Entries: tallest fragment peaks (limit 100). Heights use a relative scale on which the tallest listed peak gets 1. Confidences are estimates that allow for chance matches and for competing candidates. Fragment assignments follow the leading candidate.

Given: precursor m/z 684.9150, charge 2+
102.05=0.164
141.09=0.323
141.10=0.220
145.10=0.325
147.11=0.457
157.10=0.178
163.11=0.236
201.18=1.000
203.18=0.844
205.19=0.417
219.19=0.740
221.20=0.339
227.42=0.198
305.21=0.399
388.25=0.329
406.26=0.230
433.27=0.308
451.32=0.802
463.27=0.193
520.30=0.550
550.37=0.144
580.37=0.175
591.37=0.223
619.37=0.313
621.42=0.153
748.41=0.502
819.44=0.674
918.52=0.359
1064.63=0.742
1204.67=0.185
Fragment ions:
102.05  immonium E
305.21  whole tag
406.26  b1
451.32  y1
463.27  b2
520.30  b3
591.37  a4
619.37  b4
621.42  y3
748.41  b5
819.44  b6
918.52  b7
Peptide: [iTRAQ8plex]-TGGVEAVK[iTRAQ8plex], probability 0.99
Mods: an iTRAQ 8-plex tag on the N-terminus and an iTRAQ 8-plex tag on K8; Calculated mass: 1367.8234 Da; Matched intensity: 39%; Measured neutral mass: 1367.815 Da

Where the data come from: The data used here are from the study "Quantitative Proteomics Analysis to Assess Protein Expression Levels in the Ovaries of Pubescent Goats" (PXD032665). In terms of species, the sample is from Capra hircus. Experimental condition: strain: Anhui white goat; material: ovary; itraq mix: prepubertal and pubertal ovaries. The protease used was trypsin. What were the spectra measured on? Q Exactive HF.